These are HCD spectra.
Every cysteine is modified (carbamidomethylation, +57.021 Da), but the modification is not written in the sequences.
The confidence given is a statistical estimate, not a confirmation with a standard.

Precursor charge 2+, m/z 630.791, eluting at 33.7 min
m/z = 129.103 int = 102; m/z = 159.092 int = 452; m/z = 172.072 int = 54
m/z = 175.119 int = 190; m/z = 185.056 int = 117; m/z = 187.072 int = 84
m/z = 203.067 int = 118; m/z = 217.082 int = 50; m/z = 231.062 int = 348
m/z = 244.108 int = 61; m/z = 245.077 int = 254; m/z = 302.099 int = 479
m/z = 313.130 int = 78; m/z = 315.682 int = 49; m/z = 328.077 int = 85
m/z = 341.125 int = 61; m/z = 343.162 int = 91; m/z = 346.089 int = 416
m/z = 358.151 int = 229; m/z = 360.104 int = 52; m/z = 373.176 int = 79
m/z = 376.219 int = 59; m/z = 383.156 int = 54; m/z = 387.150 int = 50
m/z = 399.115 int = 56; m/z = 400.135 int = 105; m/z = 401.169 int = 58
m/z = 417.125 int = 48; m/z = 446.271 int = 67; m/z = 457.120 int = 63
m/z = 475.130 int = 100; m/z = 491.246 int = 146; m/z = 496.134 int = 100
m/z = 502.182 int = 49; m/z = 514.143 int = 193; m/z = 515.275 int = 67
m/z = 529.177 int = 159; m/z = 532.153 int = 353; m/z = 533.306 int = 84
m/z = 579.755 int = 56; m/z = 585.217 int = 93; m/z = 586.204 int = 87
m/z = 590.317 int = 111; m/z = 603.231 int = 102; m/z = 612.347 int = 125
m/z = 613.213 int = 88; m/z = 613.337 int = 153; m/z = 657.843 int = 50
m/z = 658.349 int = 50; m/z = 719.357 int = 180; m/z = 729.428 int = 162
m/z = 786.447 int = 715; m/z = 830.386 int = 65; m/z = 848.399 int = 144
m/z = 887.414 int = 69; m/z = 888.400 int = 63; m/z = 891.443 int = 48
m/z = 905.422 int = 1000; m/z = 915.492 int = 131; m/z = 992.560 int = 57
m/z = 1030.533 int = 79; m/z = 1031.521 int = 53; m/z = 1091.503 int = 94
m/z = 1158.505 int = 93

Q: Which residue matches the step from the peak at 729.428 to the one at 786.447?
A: Gap: 57.019 | Match: glycine (G) | Residue mass: 57.021

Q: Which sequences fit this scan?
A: DDDEGVPSSALR (near certain)

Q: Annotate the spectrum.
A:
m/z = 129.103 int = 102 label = ?; m/z = 159.092 int = 452 label = ?; m/z = 172.072 int = 54 label = ?
m/z = 175.119 int = 190 label = y1+; m/z = 185.056 int = 117 label = ?; m/z = 187.072 int = 84 label = ?
m/z = 203.067 int = 118 label = a2+; m/z = 217.082 int = 50 label = ?; m/z = 231.062 int = 348 label = b2+
m/z = 244.108 int = 61 label = ?; m/z = 245.077 int = 254 label = ?; m/z = 302.099 int = 479 label = internal DEG
m/z = 313.130 int = 78 label = ?; m/z = 315.682 int = 49 label = y6++; m/z = 328.077 int = 85 label = b3-H2O+
m/z = 341.125 int = 61 label = ?; m/z = 343.162 int = 91 label = internal PSSA; m/z = 346.089 int = 416 label = b3+
m/z = 358.151 int = 229 label = ?; m/z = 360.104 int = 52 label = internal DDE; m/z = 373.176 int = 79 label = ?
m/z = 376.219 int = 59 label = ?; m/z = 383.156 int = 54 label = ?; m/z = 387.150 int = 50 label = ?
m/z = 399.115 int = 56 label = ?; m/z = 400.135 int = 105 label = ?; m/z = 401.169 int = 58 label = internal DEGV
m/z = 417.125 int = 48 label = internal DDEG; m/z = 446.271 int = 67 label = y4+; m/z = 457.120 int = 63 label = b4-H2O+
m/z = 475.130 int = 100 label = b4+; m/z = 491.246 int = 146 label = ?; m/z = 496.134 int = 100 label = ?
m/z = 502.182 int = 49 label = ?; m/z = 514.143 int = 193 label = b5-H2O+; m/z = 515.275 int = 67 label = ?
m/z = 529.177 int = 159 label = ?; m/z = 532.153 int = 353 label = b5+; m/z = 533.306 int = 84 label = y5+
m/z = 579.755 int = 56 label = ?; m/z = 585.217 int = 93 label = ?; m/z = 586.204 int = 87 label = ?
m/z = 590.317 int = 111 label = ?; m/z = 603.231 int = 102 label = ?; m/z = 612.347 int = 125 label = y6-H2O+
m/z = 613.213 int = 88 label = b6-H2O+; m/z = 613.337 int = 153 label = y6-NH3+; m/z = 657.843 int = 50 label = ?
m/z = 658.349 int = 50 label = ?; m/z = 719.357 int = 180 label = ?; m/z = 729.428 int = 162 label = y7+
m/z = 786.447 int = 715 label = y8+; m/z = 830.386 int = 65 label = ?; m/z = 848.399 int = 144 label = ?
m/z = 887.414 int = 69 label = ?; m/z = 888.400 int = 63 label = ?; m/z = 891.443 int = 48 label = ?
m/z = 905.422 int = 1000 label = ?; m/z = 915.492 int = 131 label = y9+; m/z = 992.560 int = 57 label = ?
m/z = 1030.533 int = 79 label = ?; m/z = 1031.521 int = 53 label = ?; m/z = 1091.503 int = 94 label = ?
m/z = 1158.505 int = 93 label = ?